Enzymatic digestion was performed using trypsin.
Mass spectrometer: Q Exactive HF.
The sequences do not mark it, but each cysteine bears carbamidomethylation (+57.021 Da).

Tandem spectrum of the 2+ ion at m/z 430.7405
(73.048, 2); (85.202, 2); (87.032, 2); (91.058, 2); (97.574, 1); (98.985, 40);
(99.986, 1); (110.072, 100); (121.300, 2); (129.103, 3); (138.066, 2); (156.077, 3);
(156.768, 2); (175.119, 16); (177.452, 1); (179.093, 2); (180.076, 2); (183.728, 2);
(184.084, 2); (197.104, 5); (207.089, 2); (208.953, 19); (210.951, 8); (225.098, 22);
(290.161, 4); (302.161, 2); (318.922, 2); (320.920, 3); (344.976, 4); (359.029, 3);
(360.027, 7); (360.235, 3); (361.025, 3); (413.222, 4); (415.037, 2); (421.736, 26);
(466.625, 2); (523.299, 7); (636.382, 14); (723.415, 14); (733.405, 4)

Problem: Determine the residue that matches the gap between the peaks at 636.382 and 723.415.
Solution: The gap amounts to 87.033; the matching residue is serine (S) at residue mass 87.032.

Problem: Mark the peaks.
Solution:
m/z 175.119: y1
m/z 360.235: y3
m/z 523.299: y4
m/z 636.382: y5
m/z 723.415: y6
m/z 225.098: b2
m/z 207.089: b2-H2O
m/z 197.104: a2
m/z 421.736: parent-H2O^2
m/z 110.072: immonium H

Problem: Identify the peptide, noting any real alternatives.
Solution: HSLYGKR
Probability correct: 0.99

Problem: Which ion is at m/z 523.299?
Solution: m/z: 523.299 | Ion: y4 | Description: the last 4 residues (YGKR), charge 1+

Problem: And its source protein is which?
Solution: Small ribosomal subunit protein uS17 (rpsQ, A0ABM5M414), residues 33 to 39.